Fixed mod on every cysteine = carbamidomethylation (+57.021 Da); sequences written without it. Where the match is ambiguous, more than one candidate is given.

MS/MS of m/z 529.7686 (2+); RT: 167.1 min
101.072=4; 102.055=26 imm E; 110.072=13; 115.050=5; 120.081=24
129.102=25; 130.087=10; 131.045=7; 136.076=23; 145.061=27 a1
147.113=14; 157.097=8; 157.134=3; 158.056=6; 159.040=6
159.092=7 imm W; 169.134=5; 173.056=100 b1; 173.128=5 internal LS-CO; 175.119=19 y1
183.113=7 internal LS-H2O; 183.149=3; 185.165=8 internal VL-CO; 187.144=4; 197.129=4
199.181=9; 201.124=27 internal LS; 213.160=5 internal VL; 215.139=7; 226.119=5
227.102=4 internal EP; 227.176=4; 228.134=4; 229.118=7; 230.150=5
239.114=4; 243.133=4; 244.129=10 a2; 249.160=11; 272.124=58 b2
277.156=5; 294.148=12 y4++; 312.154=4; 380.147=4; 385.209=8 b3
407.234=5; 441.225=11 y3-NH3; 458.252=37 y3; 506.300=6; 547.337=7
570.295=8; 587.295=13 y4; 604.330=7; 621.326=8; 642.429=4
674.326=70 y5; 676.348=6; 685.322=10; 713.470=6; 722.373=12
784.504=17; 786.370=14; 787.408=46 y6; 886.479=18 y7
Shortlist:
#1 [Carbamyl]-EVLSEPWR (secure, 99%)
Mods: carbamylation on the N-terminus | Formula: C47H71N13O15 | Calculated monoisotopic mass: 1057.5193 Da | Mass error: +3.2 ppm | Matched intensity: 60% | Bond coverage: 6 of 7

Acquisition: Sampled organism(s): Homo sapiens. Sample conditions: material: cell line; strain: SNU119. The digest was prepared with trypsin. Fragmentation was carried out by HCD.